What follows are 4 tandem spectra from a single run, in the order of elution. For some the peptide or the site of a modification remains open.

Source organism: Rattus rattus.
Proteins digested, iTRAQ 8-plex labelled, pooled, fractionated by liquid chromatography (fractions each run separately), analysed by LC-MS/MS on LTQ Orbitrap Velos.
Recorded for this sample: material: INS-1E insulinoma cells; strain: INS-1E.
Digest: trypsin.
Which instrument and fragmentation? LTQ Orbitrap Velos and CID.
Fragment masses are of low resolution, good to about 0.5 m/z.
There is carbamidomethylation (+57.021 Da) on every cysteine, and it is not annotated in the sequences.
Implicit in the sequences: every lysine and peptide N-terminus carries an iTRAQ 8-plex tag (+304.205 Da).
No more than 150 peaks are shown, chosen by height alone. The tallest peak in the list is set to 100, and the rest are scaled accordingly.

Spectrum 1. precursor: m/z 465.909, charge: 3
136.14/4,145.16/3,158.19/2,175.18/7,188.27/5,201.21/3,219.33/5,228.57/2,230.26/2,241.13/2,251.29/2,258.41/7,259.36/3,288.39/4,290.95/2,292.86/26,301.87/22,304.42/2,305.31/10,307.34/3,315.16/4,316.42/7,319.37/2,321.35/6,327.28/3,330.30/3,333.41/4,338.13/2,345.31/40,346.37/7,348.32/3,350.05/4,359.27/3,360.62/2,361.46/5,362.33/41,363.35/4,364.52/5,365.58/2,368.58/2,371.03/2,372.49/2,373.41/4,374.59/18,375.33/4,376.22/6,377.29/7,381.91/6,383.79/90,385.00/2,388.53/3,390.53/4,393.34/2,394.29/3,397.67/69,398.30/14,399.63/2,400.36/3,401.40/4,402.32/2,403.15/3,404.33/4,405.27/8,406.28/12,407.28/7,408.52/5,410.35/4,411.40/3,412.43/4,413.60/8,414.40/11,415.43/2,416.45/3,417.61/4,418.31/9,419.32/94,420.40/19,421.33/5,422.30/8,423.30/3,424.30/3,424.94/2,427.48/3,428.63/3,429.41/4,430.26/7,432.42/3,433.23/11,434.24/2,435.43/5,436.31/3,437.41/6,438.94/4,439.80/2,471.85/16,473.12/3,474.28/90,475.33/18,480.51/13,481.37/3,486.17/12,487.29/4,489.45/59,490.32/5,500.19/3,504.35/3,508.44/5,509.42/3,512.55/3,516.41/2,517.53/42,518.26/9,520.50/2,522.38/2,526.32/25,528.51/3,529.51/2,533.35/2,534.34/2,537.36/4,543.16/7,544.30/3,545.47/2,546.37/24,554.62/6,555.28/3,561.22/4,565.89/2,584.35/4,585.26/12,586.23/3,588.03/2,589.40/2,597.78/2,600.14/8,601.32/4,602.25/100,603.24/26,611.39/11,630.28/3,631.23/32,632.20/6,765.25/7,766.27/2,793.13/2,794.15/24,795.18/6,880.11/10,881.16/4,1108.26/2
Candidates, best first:
1. GGPN[Deamidated]YQEGLR (prob. 95%)
From protein: ATP-citrate synthase (Acly, P16638); Neutral mass: 1394.705 Da; Order not fixed by the main ion series: G8-L9
Fragment matches:
602.25: y5
419.32: b2
474.28: y4
397.67: b5^2+
489.45: y8^2+
517.53: b7-H2O^2+ or y9^2+
362.33: b1
345.31: y3
631.23: b4
603.24: y5 M+1
292.86: y5-H2O^2+
526.32: b7^2+
301.87: y5^2+
420.40: b2 M+1
475.33: y4 M+1
585.26: y5-NH3
611.39: b9^2+
175.18: y1
632.20: b4 M+1
136.14: imm(Y)
363.35: b1 M+1
586.23: y5-NH3 M+1
516.41: b3

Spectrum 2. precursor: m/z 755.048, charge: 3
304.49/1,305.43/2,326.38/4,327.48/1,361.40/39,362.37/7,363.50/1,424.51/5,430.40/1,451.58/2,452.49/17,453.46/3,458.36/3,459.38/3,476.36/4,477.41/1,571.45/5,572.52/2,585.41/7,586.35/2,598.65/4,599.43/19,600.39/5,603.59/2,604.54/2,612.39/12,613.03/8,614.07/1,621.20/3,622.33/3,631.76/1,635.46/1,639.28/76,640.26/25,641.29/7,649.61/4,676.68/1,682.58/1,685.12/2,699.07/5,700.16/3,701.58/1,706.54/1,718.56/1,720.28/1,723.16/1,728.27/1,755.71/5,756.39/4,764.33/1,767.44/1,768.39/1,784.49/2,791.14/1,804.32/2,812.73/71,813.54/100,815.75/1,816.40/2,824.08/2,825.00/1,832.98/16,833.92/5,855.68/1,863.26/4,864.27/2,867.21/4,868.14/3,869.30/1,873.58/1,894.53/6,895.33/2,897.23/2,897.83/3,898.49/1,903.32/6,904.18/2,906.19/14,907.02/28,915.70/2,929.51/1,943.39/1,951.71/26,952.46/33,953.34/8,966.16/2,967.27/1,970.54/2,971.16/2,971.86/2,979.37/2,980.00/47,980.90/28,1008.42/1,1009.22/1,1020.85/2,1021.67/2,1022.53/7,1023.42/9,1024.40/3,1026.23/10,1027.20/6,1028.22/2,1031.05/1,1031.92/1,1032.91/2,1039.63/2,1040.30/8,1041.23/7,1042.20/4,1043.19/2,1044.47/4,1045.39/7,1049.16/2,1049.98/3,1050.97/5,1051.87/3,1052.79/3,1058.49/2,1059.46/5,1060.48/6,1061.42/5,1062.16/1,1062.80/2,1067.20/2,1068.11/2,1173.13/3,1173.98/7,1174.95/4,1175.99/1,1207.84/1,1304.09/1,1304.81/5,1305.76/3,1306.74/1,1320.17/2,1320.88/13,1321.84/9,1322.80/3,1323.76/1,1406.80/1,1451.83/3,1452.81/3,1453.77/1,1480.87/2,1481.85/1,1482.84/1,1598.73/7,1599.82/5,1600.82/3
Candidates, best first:
1. FFPASADRTVIDYN[Deamidated]GER (prob. 90%)
From protein: Protein disulfide-isomerase (P4hb, P04785); Neutral mass: 2262.122 Da; Order not fixed by the main ion series: P3-D7, R8-T9, I11-D12, E16-R17
Fragment matches:
639.28: y5
812.73: b12^2+
980.00: b15^2+
361.40: y3
952.46: b14^2+
640.26: y5 M+1
599.43: b2
452.49: b1
832.98: y15^2+
906.19: y16^2+
612.39: y10^2+
362.37: y3 M+1
894.53: b13^2+
600.39: b2 M+1
571.45: a2
699.07: b10^2+
476.36: y4
649.61: b9^2+
622.33: y5-NH3
453.46: b1 M+1
458.36: y4-H2O
477.41: y4 M+1

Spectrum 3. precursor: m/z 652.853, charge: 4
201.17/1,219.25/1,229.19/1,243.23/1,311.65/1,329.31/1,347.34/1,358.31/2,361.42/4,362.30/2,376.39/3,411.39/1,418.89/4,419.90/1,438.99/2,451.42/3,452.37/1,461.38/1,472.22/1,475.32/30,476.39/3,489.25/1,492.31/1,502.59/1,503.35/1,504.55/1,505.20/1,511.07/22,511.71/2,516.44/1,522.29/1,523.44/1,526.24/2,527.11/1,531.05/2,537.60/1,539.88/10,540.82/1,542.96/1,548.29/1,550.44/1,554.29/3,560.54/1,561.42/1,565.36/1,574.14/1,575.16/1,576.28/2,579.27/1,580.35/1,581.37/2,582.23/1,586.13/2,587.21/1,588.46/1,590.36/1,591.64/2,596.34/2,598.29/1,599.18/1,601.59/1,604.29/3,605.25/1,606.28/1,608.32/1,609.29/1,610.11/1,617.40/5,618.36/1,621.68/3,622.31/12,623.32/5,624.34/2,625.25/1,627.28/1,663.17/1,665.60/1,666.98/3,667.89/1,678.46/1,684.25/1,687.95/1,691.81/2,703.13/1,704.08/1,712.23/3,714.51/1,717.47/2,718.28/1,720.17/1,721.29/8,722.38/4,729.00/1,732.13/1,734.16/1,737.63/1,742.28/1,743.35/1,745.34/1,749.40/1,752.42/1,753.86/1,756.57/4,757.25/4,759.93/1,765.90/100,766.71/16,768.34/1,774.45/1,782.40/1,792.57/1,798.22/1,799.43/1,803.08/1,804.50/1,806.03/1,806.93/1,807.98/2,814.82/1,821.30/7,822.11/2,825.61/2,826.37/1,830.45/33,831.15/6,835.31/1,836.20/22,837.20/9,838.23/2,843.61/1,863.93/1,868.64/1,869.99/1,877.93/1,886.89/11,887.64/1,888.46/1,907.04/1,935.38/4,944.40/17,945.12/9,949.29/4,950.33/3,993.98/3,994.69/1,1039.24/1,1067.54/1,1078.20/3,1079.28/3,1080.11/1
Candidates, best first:
1. AVFVDLEPTVIDEIRN[Deamidated]GPYR (prob. 90%)
From protein: Tubulin alpha-4A chain (Tuba4a, Q5XIF6); Neutral mass: 2607.383 Da; Order not fixed by the main ion series: A1-F3, I11-R20
Fragment matches:
765.90: y13^2+
830.45: y14^2+
475.32: b2 or b6^2+
511.07: y13^3+
836.20: b5
944.40: y16^2+
622.31: b3
886.89: y15^2+
539.88: b7^2+
837.20: b5 M+1
721.29: b4
623.32: b3 M+1
617.40: y10^2+
949.29: b6
722.38: b4 M+1
604.29: b3-H2O
666.98: y11^2+
993.98: y17^2+
950.33: b6 M+1
717.47: y12^2+
605.25: b3-H2O M+1

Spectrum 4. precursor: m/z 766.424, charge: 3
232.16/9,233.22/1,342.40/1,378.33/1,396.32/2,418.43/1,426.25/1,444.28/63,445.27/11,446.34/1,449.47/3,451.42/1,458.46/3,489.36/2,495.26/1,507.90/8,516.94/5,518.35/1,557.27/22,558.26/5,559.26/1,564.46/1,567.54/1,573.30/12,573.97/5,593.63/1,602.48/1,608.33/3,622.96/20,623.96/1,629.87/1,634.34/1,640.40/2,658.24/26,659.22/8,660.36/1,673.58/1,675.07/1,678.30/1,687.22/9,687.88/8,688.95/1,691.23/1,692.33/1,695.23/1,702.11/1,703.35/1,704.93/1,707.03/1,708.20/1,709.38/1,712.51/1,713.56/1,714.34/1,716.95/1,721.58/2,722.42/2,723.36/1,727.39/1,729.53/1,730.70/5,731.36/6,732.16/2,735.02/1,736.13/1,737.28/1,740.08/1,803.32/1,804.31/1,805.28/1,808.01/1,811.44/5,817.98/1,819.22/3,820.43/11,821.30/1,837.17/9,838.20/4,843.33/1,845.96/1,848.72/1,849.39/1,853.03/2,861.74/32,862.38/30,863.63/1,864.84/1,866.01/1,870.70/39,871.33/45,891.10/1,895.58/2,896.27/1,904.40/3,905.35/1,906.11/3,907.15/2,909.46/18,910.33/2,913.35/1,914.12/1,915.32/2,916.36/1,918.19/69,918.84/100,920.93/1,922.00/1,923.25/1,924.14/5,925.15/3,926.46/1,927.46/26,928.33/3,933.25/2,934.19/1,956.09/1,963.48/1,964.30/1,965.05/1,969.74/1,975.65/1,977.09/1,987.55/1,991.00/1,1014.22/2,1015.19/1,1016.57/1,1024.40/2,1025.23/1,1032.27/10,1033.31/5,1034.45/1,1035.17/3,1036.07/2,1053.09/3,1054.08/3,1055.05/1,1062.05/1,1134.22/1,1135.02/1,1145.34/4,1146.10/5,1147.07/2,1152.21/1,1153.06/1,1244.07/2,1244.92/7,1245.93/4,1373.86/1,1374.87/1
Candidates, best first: none found
Neutral mass: 2296.250 Da